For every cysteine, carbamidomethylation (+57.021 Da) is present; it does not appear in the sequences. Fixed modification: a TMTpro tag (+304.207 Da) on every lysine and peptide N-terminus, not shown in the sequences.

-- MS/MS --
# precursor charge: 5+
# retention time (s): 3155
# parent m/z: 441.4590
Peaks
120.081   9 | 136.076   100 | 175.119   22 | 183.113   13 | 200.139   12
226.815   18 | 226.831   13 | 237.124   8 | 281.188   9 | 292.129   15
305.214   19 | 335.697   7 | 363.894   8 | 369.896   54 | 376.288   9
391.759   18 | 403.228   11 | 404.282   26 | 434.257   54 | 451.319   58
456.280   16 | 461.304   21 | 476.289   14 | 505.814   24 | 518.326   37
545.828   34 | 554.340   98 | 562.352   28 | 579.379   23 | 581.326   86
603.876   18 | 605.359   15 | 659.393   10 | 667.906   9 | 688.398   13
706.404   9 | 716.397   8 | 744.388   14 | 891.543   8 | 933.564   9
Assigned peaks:
136.076 imm. Y
554.340 y9++
369.896 y9+++
518.326 b3
545.828 y9-NH3++
404.282 b1
505.814 y8++
175.119 y1
461.304 b2
305.214 intact tag
603.876 y10++
391.759 y6++
456.280 y7++
605.359 b4
292.129 internal YQ
688.398 b5-H2O
659.393 y11-NH3++
706.404 b5
667.906 y11++
376.288 a1
Peptide call: VGGSTYQVPVEVRPVRR (0.99)
Formula: C91[13C]7H164N28[15N]2O27
Monoisotopic mass: 2202.2558 Da
Precursor mass error: +1.3 ppm
Share of listed intensity explained: 58%
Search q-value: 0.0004
Precursor neutral mass: 2202.259 Da

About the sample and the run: Digestion of the proteins employed trypsin. For these measurements the instrument was Orbitrap Fusion Lumos.